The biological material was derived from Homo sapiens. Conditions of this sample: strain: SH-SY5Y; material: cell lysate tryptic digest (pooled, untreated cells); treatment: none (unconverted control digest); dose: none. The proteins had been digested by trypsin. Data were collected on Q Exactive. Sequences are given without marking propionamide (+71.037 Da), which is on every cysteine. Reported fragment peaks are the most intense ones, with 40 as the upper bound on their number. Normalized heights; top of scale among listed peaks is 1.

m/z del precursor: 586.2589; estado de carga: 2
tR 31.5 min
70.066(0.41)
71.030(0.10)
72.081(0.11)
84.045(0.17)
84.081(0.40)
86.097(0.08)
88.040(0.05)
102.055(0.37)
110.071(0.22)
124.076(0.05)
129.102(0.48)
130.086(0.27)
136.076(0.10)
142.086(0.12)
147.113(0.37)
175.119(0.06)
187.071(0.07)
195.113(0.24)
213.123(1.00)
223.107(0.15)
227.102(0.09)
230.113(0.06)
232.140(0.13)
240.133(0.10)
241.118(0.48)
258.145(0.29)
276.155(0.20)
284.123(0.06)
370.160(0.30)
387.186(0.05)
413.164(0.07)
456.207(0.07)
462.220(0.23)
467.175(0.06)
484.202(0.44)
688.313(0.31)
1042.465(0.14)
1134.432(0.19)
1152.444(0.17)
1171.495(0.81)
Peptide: GEPAEPEDAEK, probability 99%
Chemical formula: C48H74N12O22; Precursor mass error: -0.7 ppm; Explained intensity: 47%; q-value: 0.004; Source protein: Alpha-taxilin (TXLNA, P40222); Position in protein: 102-112; Residues the ladder does not order: G1-E2, A4-E5, P6-E7, D8-A9
Assigned peaks:
70.066(0.41) [imm. P]
71.030(0.10) [?]
72.081(0.11) [?]
84.045(0.17) [imm. E-H2O]
84.081(0.40) [imm. K-NH3]
86.097(0.08) [?]
88.040(0.05) [imm. D]
102.055(0.37) [imm. E]
110.071(0.22) [?]
124.076(0.05) [?]
129.102(0.48) [y1-H2O]
130.086(0.27) [y1-NH3]
136.076(0.10) [?]
142.086(0.12) [?]
147.113(0.37) [y1]
175.119(0.06) [?]
187.071(0.07) [b2]
195.113(0.24) [?]
213.123(1.00) [?]
223.107(0.15) [?]
227.102(0.09) [?]
230.113(0.06) [?]
232.140(0.13) [?]
240.133(0.10) [?]
241.118(0.48) [?]
258.145(0.29) [y2-H2O]
276.155(0.20) [y2]
284.123(0.06) [b3]
370.160(0.30) [?]
387.186(0.05) [?]
413.164(0.07) [int. PEDA]
456.207(0.07) [a5]
462.220(0.23) [y4]
467.175(0.06) [?]
484.202(0.44) [b5]
688.313(0.31) [y6]
1042.465(0.14) [?]
1134.432(0.19) [?]
1152.444(0.17) [?]
1171.495(0.81) [?]